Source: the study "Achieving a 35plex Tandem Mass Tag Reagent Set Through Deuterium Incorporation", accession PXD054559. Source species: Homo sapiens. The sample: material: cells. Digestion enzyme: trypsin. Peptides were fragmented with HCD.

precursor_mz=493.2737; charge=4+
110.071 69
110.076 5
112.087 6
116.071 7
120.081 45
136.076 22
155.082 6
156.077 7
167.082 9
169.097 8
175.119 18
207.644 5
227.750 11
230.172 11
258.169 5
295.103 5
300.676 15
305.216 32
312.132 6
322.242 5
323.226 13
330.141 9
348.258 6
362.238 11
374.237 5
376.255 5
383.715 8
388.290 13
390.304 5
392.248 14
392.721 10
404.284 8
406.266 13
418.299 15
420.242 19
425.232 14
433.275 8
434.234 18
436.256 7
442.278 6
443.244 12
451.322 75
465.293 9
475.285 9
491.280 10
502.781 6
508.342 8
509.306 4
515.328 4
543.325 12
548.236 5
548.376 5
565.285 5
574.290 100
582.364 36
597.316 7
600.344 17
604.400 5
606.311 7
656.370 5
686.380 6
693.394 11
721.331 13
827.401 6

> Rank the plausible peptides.
1) (tmtpro)-THGPSTFDLQMK(tmtpro) [firm, 99%]

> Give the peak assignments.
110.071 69 imm H
110.076 5 n/a
112.087 6 n/a
116.071 7 n/a
120.081 45 imm F
136.076 22 n/a
155.082 6 internal-GP
156.077 7 n/a
167.082 9 n/a
169.097 8 n/a
175.119 18 n/a
207.644 5 n/a
227.750 11 n/a
230.172 11 n/a
258.169 5 n/a
295.103 5 n/a
300.676 15 b3²⁺
305.216 32 tag ion
312.132 6 n/a
322.242 5 n/a
323.226 13 n/a
330.141 9 n/a
348.258 6 n/a
362.238 11 n/a
374.237 5 n/a
376.255 5 n/a
383.715 8 b5-H2O²⁺
388.290 13 n/a
390.304 5 n/a
392.248 14 n/a
392.721 10 b5²⁺
404.284 8 n/a
406.266 13 b1
418.299 15 n/a
420.242 19 n/a
425.232 14 n/a
433.275 8 n/a
434.234 18 b6-H2O²⁺
436.256 7 n/a
442.278 6 n/a
443.244 12 b6²⁺
451.322 75 y1
465.293 9 n/a
475.285 9 n/a
491.280 10 n/a
502.781 6 n/a
508.342 8 n/a
509.306 4 n/a
515.328 4 a2
543.325 12 b2
548.236 5 internal-PSTFD
548.376 5 n/a
565.285 5 b8-H2O²⁺
574.290 100 b8²⁺
582.364 36 y2
597.316 7 n/a
600.344 17 b3
604.400 5 n/a
606.311 7 n/a
656.370 5 n/a
686.380 6 n/a
693.394 11 y3-NH3
721.331 13 n/a
827.401 6 n/a

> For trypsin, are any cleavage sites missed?
The peptide contains none.

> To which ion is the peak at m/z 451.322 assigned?
At m/z 451.322: y1, corresponding to the last residue (K), charge 1+.

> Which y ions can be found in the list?
y1 and y2.